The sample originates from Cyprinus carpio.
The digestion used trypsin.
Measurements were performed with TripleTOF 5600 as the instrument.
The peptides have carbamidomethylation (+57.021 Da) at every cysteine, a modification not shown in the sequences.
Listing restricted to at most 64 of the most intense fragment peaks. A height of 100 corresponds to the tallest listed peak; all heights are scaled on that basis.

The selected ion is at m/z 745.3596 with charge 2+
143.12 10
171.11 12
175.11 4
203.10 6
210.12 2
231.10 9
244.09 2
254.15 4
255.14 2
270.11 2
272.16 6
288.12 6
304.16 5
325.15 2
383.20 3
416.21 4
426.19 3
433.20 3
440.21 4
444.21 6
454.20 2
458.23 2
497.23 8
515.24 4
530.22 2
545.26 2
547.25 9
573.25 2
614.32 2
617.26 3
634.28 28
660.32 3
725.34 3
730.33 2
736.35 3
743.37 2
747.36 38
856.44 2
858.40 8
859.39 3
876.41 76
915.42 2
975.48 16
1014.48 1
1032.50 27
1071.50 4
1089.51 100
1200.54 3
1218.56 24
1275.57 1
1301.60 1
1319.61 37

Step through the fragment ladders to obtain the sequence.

The uncharged mass of the precursor at m/z 745.3596 (2+) is 1488.705 Da.

y series, reading in from the C-terminus, initial value water plus a proton (19.018):
y2 304.16: +285.14 = a gap (could be E + R, or V + W, in either order)
y3 433.20: +129.04 = E
y4 547.25: +114.05 = N
y5 634.28: +87.03 = S
y6 747.36: +113.08 = L/I
y7 876.41: +129.05 = E
y8 975.48: +99.07 = V
y9 1032.50: +57.02 = G
y10 1089.51: +57.01 = G
y11 1218.56: +129.05 = E
y12 1319.61: +101.05 = T
Step from the final y ion to the whole peptide (MH+): 170.10 = a gap (could be A + V, or G + L/I, in either order)

b ladder as read from the N-terminus, with a proton (1.007) as the base:
b2 171.11: +170.10 = a gap (could be A + V, or G + L/I, in either order)
b3 272.16: +101.05 = T
b(n) 458.23: +186.07 = a gap (could be W, or A + D, or E + G, in either order)
b(n) 515.24: +57.01 = G
b(n) 614.32: +99.08 = V
b(n) 856.44: +242.12 = a gap (could be E + L/I, or K + N, or N + Q, in either order)

Putting the steps together: [170.10]TEGGVELSNE[285.14]. This is not a full sequence. Leu and Ile weigh the same, so both are written L.

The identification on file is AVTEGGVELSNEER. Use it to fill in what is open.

170.10 = AV (calculated 170.106)
285.14 = ER (calculated 285.144)
Peptide mass: 1488.706 Da (calculated).

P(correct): 99%
Fragment matches:
* 1089.51 = y10
* 876.41 = y7
* 747.36 = y6
* 1319.61 = y12
* 634.28 = y5
* 1032.50 = y9
* 1218.56 = y11
* 975.48 = y8
* 171.11 = b2
* 143.12 = a2
* 231.10 = TE internal
* 547.25 = y4
* 497.23 = b6-H2O
* 858.40 = y7-H2O
* 272.16 = b3
* 444.21 = ELSN internal
* 304.16 = y2
* 440.21 = b5-H2O
* 515.24 = b6
* 1071.50 = y10-H2O
* 254.15 = b3-H2O
* 617.26 = y5-NH3
* 859.39 = y7-NH3
* 433.20 = y3
* 736.35 = precursor-H2O++
* 1200.54 = y11-H2O
* 660.32 = y12++
* 383.20 = b4-H2O
* 725.34 = b8-H2O
* 614.32 = b7
* 244.09 = NE internal
* 458.23 = b5
* 530.22 = y4-NH3
* 545.26 = y10++
* 730.33 = y6-NH3
* 856.44 = b9
* 1301.60 = y12-H2O
* 1014.48 = y9-H2O